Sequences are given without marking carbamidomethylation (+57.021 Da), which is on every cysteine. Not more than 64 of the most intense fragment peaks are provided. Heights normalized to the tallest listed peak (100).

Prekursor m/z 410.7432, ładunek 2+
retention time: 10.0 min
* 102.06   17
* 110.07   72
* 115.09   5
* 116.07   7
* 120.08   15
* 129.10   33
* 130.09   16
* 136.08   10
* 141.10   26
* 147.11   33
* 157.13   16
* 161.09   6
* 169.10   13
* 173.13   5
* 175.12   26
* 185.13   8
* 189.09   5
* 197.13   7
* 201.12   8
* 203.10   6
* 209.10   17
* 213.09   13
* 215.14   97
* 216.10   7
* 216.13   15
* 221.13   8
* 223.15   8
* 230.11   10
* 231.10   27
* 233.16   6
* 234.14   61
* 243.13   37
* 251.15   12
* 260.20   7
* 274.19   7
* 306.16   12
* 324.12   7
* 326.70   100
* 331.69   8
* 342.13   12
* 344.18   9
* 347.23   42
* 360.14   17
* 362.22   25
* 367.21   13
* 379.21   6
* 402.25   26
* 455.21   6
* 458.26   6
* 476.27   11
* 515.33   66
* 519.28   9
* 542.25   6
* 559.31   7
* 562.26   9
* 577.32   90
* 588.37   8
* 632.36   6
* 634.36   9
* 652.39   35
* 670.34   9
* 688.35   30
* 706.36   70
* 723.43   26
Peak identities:
  110.07 immonium H
  141.10 a2
  169.10 b2
  175.12 y1
  274.19 y2
  306.16 b3
  326.70 y5²⁺
  362.22 y6²⁺
  379.21 internal HLQ
  402.25 y3
  515.33 y4
  652.39 y5
  723.43 y6
Shortlist:
#1 PAHLQVR: high
Mods: none; Theoretical neutral mass: 819.4715 Da; Precursor error: +0.4 ppm; Explained intensity: 33%; Neutral mass: 819.472 Da; Peptide ends: one end was not made by the enzyme

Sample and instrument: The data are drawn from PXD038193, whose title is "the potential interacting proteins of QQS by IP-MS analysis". Species: Arabidopsis thaliana. Conditions of this sample: material: anthers; time: flower stage 12-15; genotype: wild type; extract: anti-FLAG immunoprecipitation. Protease used: trypsin. Instrument: LTQ; fragmentation: HCD.